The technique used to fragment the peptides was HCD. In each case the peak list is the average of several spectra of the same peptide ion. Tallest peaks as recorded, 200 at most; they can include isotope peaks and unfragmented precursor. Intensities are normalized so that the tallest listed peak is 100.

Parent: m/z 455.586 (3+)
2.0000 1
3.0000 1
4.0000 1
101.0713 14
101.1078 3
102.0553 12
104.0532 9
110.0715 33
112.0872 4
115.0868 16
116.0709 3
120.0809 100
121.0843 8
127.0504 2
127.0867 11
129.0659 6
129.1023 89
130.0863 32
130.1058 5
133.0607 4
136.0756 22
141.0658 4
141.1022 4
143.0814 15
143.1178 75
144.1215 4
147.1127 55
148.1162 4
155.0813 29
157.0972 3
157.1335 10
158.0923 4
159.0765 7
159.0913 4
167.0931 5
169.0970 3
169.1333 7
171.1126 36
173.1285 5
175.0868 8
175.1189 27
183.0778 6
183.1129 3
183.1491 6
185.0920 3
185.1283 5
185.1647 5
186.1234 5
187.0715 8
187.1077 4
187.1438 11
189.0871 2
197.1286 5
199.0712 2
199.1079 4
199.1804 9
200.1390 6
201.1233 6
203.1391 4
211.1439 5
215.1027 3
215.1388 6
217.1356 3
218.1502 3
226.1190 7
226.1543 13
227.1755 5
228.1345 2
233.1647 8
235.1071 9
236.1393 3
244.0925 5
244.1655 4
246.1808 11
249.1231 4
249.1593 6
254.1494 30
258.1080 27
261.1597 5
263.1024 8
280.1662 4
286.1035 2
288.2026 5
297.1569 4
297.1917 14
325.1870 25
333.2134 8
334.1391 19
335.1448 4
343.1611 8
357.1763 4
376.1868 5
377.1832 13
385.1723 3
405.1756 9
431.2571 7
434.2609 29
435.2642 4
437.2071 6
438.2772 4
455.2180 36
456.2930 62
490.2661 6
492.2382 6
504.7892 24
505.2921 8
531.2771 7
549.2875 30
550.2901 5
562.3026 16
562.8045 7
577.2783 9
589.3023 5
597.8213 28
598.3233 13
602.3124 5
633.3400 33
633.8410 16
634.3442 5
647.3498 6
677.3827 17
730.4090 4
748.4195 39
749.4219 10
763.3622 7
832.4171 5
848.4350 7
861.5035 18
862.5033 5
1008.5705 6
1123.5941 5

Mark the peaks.
101.1078 [immonium K], 115.0868 [int. AA-CO], 120.0809 [immonium F], 121.0843 [immonium F iso1], 129.1023 [y1-H2O+], 130.0863 [y1-NH3+], 130.1058 [y1-H2O+ iso1], 143.0814 [int. AA], 143.1178 [a2+], 144.1215 [a2+ iso1], 147.1127 [y1+], 148.1162 [y1+ iso1], 157.1335 [int. LA-CO], 159.0765 [int. AD-CO], 169.0970 [int. SV-H2O], 171.1126 [b2+], 185.1283 [int. LA], 187.0715 [int. AD], 187.1077 [int. SV], 189.0871 [int. TS], 200.1390 [int. AK], 233.1647 [int. FL-CO], 235.1071 [int. DF-CO], 246.1808 [y2+], 258.1080 [int. AAD], 261.1597 [int. FL], 263.1024 [int. DF], 333.2134 [y3+], 334.1391 [int. ADF], 335.1448 [int. ADF iso1], 357.1763 [b4+], 376.1868 [int. DFL], 405.1756 [int. AADF], 431.2571 [y8++], 434.2609 [y4+], 435.2642 [y4+ iso1], 504.7892 [y9++], 505.2921 [y9++ iso1], 531.2771 [y5-H2O+], 549.2875 [y5+], 550.2901 [y5+ iso1], 562.3026 [y10++], 562.8045 [y10++ iso1], 589.3023 [y11-NH3++], 597.8213 [y11++], 598.3233 [y11++ iso1], 633.3400 [y12++], 633.8410 [y12++ iso1], 634.3442 [y12++ iso2], 677.3827 [y6+], 730.4090 [y7-H2O+], 748.4195 [y7+], 749.4219 [y7+ iso1], 861.5035 [y8+], 862.5033 [y8+ iso1], 1008.5705 [y9+], 1123.5941 [y10+]

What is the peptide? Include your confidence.
VAADFLAKN[Deamidated]TSVK
Chance of being right: 99%

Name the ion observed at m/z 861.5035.
Assignment for m/z 861.5035: y8+, i.e. the last 8 residues (LAKNTSVK), charge 1+.

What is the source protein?
Aspartate aminotransferase (aspC, P00509), residues 109 to 121.